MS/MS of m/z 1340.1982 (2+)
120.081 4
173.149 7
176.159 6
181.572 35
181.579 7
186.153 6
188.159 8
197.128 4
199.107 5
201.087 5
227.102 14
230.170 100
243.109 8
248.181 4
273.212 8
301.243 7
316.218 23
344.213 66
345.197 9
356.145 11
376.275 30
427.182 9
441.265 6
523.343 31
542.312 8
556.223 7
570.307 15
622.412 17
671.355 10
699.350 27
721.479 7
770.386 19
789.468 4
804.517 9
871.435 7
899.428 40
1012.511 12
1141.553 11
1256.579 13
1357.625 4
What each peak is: Imm-F at 120.08; int. PE-CO at 199.11; int. EA at 201.09; int. PE at 227.10; cleaved tag at 230.17; int. NQ at 243.11; a(1) at 316.22; b(1) at 344.21; int. PEE at 356.15; y(1) at 376.28; int. PEEA at 427.18; b(2) at 441.27; y(2) at 523.34; a(3) at 542.31; int. PEEAE at 556.22; b(3) at 570.31; y(3) at 622.41; a(4) at 671.36; b(4) at 699.35; y(4) at 721.48; b(5) at 770.39; y(5)-CH4SO at 804.52; a(6) at 871.44; b(6) at 899.43; b(7) at 1012.51; b(8) at 1141.55; b(9) at 1256.58; b(10) at 1357.63
Best hit: (+229.16)-NPEEAELEDTLNQVM(+15.99)VVFK(+229.16)
Estimated probability: 99%
Modified residues: a TMT 6/10/11-plex tag on the N-terminus, oxidation on M15 and a TMT 6/10/11-plex tag on K19; Formula: C112[13C]8H193N25[15N]2O39S; Calculated monoisotopic mass: 2678.3879 Da; Precursor error: -2.3 ppm; Share of listed intensity explained: 83%; Cleavages seen: 14 of 18; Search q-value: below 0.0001; Organism: Mus musculus; Precursor neutral mass: 2678.382 Da; Order not fixed by the main ion series: L11-M15

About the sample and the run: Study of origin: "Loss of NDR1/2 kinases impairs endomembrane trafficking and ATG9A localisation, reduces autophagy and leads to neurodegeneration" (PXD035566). The sample under study is from Mus musculus. Sample details: strain: C57BL/6J background; material: hippocampus; time: postnatal day 20; extract: total proteome (phospho-enrichment flow-through), high-pH reversed-phase fraction; tmt mix: 5 control and 5 Ndr1/2 double knockout hippocampi; fraction: high-pH fraction 4. The sample was digested using trypsin. Fragment spectra were generated by HCD and measured on Orbitrap Eclipse.